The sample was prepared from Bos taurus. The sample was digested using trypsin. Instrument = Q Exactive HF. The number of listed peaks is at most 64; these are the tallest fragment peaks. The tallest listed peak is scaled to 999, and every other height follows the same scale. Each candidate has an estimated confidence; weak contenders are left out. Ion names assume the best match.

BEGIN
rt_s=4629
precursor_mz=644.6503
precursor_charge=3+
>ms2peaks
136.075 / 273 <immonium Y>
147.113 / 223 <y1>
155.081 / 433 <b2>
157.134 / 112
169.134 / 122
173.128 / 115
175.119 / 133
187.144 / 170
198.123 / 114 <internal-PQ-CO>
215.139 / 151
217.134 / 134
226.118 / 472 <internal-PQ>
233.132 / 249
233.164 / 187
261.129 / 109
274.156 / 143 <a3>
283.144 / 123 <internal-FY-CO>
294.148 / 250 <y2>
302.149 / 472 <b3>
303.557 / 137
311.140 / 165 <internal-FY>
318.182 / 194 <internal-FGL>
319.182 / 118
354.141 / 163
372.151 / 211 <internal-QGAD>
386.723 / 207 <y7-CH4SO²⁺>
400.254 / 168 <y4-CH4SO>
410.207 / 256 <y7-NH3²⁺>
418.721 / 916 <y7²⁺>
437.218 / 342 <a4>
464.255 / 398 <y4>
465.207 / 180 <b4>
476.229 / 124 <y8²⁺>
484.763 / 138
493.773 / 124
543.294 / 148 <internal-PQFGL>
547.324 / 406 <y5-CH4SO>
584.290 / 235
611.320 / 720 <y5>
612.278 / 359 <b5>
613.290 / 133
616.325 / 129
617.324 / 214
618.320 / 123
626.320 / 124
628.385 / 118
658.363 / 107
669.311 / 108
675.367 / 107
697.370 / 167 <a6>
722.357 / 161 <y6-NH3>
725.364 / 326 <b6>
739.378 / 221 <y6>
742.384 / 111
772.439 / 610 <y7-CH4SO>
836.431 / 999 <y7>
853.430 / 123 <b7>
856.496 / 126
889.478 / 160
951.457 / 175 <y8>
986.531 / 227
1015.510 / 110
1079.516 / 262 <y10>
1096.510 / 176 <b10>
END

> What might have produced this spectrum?
GPFYFIQGADPQFGLM(ox)K (confidence 99%)

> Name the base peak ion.
The annotation at m/z 836.431 is y7, which stands for the last 7 residues (PQFGLMK), charge 1+.

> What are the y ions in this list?
y1, y2, y4, y5, y6, y7, y8 and y10.

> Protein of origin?
Serine/threonine-protein phosphatase CPPED1 (CPPED1, Q58DC0), residues 31 to 47.

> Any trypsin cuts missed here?
Count: 0.